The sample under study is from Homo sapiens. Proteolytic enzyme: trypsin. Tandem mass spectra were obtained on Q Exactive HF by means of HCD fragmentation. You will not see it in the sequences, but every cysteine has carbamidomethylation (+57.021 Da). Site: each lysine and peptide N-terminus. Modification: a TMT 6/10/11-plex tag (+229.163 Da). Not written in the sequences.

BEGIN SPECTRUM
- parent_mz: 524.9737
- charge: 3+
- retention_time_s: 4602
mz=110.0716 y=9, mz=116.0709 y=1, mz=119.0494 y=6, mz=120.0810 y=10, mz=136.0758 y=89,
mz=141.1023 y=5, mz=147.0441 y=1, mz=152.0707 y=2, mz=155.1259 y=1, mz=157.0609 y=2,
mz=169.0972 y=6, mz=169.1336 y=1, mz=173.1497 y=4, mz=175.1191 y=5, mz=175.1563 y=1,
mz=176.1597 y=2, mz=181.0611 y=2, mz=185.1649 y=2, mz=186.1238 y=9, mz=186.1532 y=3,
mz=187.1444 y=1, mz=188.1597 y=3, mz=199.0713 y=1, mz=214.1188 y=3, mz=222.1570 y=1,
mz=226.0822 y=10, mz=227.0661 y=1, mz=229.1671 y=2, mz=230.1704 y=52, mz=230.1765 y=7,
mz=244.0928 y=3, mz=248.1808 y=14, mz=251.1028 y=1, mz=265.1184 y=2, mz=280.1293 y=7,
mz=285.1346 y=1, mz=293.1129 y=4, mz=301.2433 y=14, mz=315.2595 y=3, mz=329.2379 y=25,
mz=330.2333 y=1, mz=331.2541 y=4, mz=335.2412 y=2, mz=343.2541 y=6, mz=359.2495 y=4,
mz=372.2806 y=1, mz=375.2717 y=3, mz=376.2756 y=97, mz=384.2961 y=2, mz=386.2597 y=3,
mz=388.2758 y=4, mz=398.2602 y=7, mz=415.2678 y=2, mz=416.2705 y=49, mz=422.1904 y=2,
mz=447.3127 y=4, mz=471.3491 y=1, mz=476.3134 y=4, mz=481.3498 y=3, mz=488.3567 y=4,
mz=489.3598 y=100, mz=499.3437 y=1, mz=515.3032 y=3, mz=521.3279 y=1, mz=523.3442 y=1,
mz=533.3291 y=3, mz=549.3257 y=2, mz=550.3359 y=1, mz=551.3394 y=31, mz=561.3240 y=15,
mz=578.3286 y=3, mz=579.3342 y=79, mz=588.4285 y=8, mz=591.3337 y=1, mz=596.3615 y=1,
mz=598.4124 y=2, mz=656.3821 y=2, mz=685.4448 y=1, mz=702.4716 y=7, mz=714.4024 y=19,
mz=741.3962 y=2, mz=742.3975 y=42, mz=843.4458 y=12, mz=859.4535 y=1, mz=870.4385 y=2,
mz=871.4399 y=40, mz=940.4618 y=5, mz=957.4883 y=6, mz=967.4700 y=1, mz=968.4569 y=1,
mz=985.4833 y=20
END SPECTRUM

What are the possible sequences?
VSYYENVIK, very high, 99%

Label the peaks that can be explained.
{"imm Y": 136.0758, "internal-NV-CO": 186.1238, "internal-NV": 214.1188, "internal-EN-H2O": 226.0822, "cleaved tag": 230.1704, "internal-EN": 244.0928, "internal-SY": 251.1028, "internal-YE-CO": 265.1184, "internal-YE": 293.1129, "a1": 301.2433, "b1": 329.2379, "y1-NH3": 359.2495, "y1": 376.2756, "a2": 388.2758, "b2-H2O": 398.2602, "b2": 416.2705, "y2-H2O": 471.3491, "y2": 489.3598, "a3": 551.3394, "b3-H2O": 561.3240, "b3": 579.3342, "y3": 588.4285, "y4-NH3": 685.4448, "y4": 702.4716, "a4": 714.4024, "b4": 742.3975, "a5": 843.4458, "b5": 871.4399, "a6": 957.4883, "b6-H2O": 967.4700, "b6-NH3": 968.4569, "b6": 985.4833}

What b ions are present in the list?
b1, b2, b3, b4, b5 and b6.

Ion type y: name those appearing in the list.
y1, y2, y3 and y4.

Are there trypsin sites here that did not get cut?
Zero missed sites.